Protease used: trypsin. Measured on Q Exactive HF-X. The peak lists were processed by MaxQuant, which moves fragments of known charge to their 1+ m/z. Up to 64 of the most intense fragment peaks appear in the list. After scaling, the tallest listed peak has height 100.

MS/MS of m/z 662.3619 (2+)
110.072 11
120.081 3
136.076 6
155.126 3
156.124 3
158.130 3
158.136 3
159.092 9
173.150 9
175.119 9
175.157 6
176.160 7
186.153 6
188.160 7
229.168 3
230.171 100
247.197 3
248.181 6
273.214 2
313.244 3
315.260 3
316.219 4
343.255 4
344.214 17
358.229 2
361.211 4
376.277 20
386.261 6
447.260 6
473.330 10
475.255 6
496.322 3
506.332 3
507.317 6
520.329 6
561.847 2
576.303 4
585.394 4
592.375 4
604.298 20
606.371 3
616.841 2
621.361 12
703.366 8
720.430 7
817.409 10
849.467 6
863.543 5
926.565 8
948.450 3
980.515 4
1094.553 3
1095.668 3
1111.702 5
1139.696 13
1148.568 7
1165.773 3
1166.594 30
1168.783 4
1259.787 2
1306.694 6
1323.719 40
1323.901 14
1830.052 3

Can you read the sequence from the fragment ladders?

Precursor m/z 662.3619 at 2+ works out to 1322.709 Da neutral mass.

y ladder as read from the C-terminus, with water plus a proton (19.018) as the base:
y1 376.277: +357.259 = K(+229.16)
y2 507.317: +131.040 = M
y3 621.361: +114.044 = N
y4 720.430: +99.069 = V
y5 849.467: +129.037 = E
y6 980.515: +131.048 = M
Difference between MH+ and the last y ion: 343.20 = N with the terminal +229.16

b ladder, read from the N-terminal end, beginning with a proton (1.007):
b1 344.214: +343.207 = N with the terminal +229.16
b2 475.255: +131.041 = M
b3 604.298: +129.043 = E
b4 703.366: +99.068 = V
b5 817.409: +114.043 = N
b6 948.450: +131.041 = M
Whole peptide (MH+, less water) minus the last b ion: 357.26 = K(+229.16)

This spectrum was matched to (tmt)-NMEVNMK(tmt), which has a computed mass of 1322.709 Da.

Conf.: confident, 99%
Peak annotations:
230.171  whole tag
316.219  a1
344.214  b1
376.277  y1
447.260  a2
475.255  b2
507.317  y2
576.303  a3
604.298  b3
621.361  y3
703.366  b4
720.430  y4
817.409  b5
849.467  y5
948.450  b6
980.515  y6
1323.719  prec